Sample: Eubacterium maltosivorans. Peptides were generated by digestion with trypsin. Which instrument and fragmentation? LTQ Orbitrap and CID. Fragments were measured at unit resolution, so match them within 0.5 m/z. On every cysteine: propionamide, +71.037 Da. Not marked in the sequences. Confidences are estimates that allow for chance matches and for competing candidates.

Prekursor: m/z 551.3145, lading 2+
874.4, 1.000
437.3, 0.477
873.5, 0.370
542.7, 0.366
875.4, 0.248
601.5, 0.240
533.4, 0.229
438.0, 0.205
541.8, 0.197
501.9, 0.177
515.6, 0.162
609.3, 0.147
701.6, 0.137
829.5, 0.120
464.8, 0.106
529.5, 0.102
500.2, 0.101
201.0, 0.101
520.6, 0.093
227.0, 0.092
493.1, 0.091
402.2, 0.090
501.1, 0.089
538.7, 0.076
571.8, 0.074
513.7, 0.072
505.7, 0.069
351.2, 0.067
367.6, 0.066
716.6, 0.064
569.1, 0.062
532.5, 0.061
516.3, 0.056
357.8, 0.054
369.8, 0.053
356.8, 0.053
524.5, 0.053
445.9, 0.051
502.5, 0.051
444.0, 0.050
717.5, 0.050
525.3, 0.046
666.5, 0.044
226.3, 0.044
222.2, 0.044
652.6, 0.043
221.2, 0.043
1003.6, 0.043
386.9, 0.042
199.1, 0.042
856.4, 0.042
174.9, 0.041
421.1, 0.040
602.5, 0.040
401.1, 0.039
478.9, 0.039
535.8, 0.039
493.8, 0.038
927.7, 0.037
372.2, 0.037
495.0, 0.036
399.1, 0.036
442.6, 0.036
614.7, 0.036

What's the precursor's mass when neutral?
Evaluating 2 × (m/z − 1.00728) gives 1100.614 Da.

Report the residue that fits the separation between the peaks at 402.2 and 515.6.
Here the gap is 113.4, a match for leucine or isoleucine (L/I) with its residue mass of 113.1.

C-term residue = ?
R = arginine.

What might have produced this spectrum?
{"VEGDSVIVKR": "99%"}

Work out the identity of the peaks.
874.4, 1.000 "?"
437.3, 0.477 "y8^2+"
873.5, 0.370 "y8"
542.7, 0.366 "p-18^2+"
875.4, 0.248 "?"
601.5, 0.240 "?"
533.4, 0.229 "?"
438.0, 0.205 "?"
541.8, 0.197 "?"
501.9, 0.177 "y9^2+"
515.6, 0.162 "y4"
609.3, 0.147 "?"
701.6, 0.137 "y6"
829.5, 0.120 "?"
464.8, 0.106 "?"
529.5, 0.102 "?"
500.2, 0.101 "?"
201.0, 0.101 "a2"
520.6, 0.093 "?"
227.0, 0.092 "?"
493.1, 0.091 "y9-18^2+"
402.2, 0.090 "y3"
501.1, 0.089 "?"
538.7, 0.076 "?"
571.8, 0.074 "?"
513.7, 0.072 "?"
505.7, 0.069 "?"
351.2, 0.067 "?"
367.6, 0.066 "?"
716.6, 0.064 "?"
569.1, 0.062 "?"
532.5, 0.061 "?"
516.3, 0.056 "?"
357.8, 0.054 "?"
369.8, 0.053 "?"
356.8, 0.053 "?"
524.5, 0.053 "?"
445.9, 0.051 "?"
502.5, 0.051 "?"
444.0, 0.050 "?"
717.5, 0.050 "?"
525.3, 0.046 "?"
666.5, 0.044 "?"
226.3, 0.044 "?"
222.2, 0.044 "?"
652.6, 0.043 "?"
221.2, 0.043 "?"
1003.6, 0.043 "?"
386.9, 0.042 "?"
199.1, 0.042 "?"
856.4, 0.042 "?"
174.9, 0.041 "?"
421.1, 0.040 "?"
602.5, 0.040 "?"
401.1, 0.039 "b4"
478.9, 0.039 "?"
535.8, 0.039 "?"
493.8, 0.038 "?"
927.7, 0.037 "b9"
372.2, 0.037 "?"
495.0, 0.036 "?"
399.1, 0.036 "?"
442.6, 0.036 "?"
614.7, 0.036 "?"